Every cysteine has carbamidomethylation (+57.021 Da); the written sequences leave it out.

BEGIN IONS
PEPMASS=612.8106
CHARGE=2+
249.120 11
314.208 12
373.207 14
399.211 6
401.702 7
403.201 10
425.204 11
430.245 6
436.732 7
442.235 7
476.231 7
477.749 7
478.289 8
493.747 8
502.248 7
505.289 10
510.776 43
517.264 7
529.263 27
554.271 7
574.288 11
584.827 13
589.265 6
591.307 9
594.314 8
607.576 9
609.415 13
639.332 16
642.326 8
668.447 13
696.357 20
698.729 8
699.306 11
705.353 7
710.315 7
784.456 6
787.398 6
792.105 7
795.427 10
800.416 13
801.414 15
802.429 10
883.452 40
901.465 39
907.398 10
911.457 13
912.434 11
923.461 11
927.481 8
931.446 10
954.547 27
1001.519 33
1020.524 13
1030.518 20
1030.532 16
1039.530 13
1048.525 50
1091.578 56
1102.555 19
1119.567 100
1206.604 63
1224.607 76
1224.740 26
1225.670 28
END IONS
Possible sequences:
1. GKEDVGK(+86.04)TFAS (prob. 0.90)
Formula: C53H85N13O20
Matched intensity: 44%
Bonds covered: 7 of 10
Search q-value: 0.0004
Protein: Protein RER1 (Rer1, Q9CQU3)
Order not shown by the fragments: G1-D4
Annotated peaks: [(425.204, "y4"), (639.332, "y5"), (696.357, "y6"), (795.427, "y7"), (529.263, "b5"), (800.416, "b7"), (901.465, "b8"), (1048.525, "b9"), (1119.567, "b10"), (883.452, "b8-H2O"), (442.235, "b8-H2O(2+)"), (1030.518, "b9-H2O"), (1091.578, "a10"), (1224.607, "precursor"), (373.207, "int. GK(+86.04)T")]

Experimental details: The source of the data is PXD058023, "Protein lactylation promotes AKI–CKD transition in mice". Species: Mus musculus. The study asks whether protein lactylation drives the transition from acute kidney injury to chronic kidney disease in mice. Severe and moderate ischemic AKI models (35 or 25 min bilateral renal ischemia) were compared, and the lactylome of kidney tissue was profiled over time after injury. Conditions of this sample: material: kidney. Proteins were subjected to digestion with trypsin. Mass spectrometer used: timsTOF Pro. Where isotope peaks gave a fragment's charge, it was converted to its singly charged m/z.